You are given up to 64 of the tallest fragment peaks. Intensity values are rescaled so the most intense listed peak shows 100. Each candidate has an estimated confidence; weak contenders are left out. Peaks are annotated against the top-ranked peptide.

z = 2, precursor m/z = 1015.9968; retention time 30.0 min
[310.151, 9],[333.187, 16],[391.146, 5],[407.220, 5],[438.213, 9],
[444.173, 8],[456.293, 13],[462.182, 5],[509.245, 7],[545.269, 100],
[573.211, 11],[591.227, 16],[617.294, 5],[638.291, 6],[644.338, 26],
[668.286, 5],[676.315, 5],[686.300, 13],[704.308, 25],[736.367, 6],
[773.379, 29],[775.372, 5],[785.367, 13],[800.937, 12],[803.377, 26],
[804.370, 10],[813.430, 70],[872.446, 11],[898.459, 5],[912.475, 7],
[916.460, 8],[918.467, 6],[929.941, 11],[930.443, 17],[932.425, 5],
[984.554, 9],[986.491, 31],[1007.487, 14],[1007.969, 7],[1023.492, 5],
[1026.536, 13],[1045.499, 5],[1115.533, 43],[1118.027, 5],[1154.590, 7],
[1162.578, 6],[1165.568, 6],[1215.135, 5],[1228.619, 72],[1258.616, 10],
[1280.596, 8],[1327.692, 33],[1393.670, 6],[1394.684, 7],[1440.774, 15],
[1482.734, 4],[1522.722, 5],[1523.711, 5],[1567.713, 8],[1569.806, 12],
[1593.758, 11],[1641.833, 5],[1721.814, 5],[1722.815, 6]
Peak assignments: y3 +SAR at 333.187; y5 +PD at 545.269; y6 +V at 644.338; y7 +E at 773.379; y8 +V at 872.446; y9 +N at 986.491; y10 +E at 1115.533; y11 +L at 1228.619; y12 +V at 1327.692; y13 +L at 1440.774; y14 +E at 1569.806; b4 at 391.146; b5 +A at 462.182; b6 +E at 591.227; b7 +L at 704.308; b8 +V at 803.377; b9 +L at 916.460; b10 +E at 1045.499; b12 +NV at 1258.616; b5-H2O at 444.173; b6-H2O at 573.211; b7-H2O at 686.300; b8-H2O at 785.367; b9-H2O at 898.459; a7 at 676.315; parent-NH3++ at 1007.487
Best match: SSDTAELVLENVEVPDSAR
Match probability: 99%
Close rivals: none
Mass error: -0.7 ppm | Explained intensity: 62% | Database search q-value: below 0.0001 | Precursor neutral mass: 2029.979 Da | Residues whose order the peaks leave open: S1-T4, P15-D16, S17-R19
Likely interfering peptide: TAHQAEIDAAC(cam)EAIDFIR (2+), giving b3 at 310.151; b5 at 509.245; b6 at 638.291; y8 at 1023.492; y10 at 1165.568; y11 at 1280.596; y12 at 1393.670; y13 at 1522.722; y14 at 1593.758; y15 at 1721.814

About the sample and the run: Sampled organism(s): Myxococcus xanthus DK 1622. Sample details: strain: DK1622 background; material: cells. Digestion of the proteins employed trypsin. MS instrument: Orbitrap Exploris 480 | fragmentation: HCD.